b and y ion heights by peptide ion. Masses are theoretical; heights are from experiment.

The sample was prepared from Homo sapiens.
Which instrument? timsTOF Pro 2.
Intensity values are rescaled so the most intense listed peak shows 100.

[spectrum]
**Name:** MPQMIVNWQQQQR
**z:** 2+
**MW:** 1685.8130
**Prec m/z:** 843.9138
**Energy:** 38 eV
'357.1591': 60 <b3>
'488.1996': 49 <b4>
'559.2947': 40 <y4>
'601.2836': 33 <b5>
'687.3533': 100 <y5>
'700.3521': 9 <b6>
'814.3950': 29 <b7>
'873.4326': 54 <y6>
'987.4755': 73 <y7>
'1000.4743': 39 <b8>
'1086.5439': 73 <y8>
'1128.5328': 42 <b9>
'1199.6279': 58 <y9>
'1256.5914': 59 <b10>
'1330.6685': 37 <y10>
'1384.6500': 45 <b11>

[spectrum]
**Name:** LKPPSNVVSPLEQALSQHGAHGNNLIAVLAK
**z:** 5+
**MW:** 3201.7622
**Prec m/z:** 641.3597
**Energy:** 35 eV
'331.2340': 28 <y3>
'430.3024': 35 <y4>
'436.2918': 54 <b4>
'501.3395': 45 <y5>
'614.4236': 32 <y6>
'637.3668': 100 <b6>
'639.3699': 49 <y13^2>
'707.8993': 34 <y14^2>
'736.4352': 37 <b7>
'815.4446': 30 <y16^2>
'907.5052': 38 <y18^2>
'922.5356': 23 <b9>
'955.5935': 26 <y9>
'963.5258': 30 <b18^2>
'1012.6149': 10 <y10>
'1027.5551': 18 <b20^2>
'1036.0558': 30 <y20^2>
'1220.7109': 19 <y12>
'1542.8500': 21 <y15>

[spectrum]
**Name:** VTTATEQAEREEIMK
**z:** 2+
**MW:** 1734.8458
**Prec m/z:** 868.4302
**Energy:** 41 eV
'278.1533': 100 <y2>
'391.2374': 100 <y3>
'474.2558': 63 <b5>
'520.2800': 28 <y4>
'603.2985': 31 <b6>
'649.3225': 72 <y5>
'731.3570': 95 <b7>
'805.4236': 83 <y6>
'931.4367': 68 <b9>
'1133.5619': 32 <y9>
'1216.5804': 32 <b11>
'1262.6045': 69 <y10>
'1345.6230': 87 <b12>
'1434.6893': 31 <y12>
'1458.7070': 46 <b13>
'1589.7476': 44 <b14>

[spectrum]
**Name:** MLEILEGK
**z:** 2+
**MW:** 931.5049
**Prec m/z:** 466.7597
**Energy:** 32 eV
'204.1343': 87 <y2>
'333.1768': 100 <y3>
'374.1744': 58 <b3>
'446.2609': 80 <y4>
'559.3450': 63 <y5>
'688.3876': 52 <y6>
'801.4716': 59 <y7>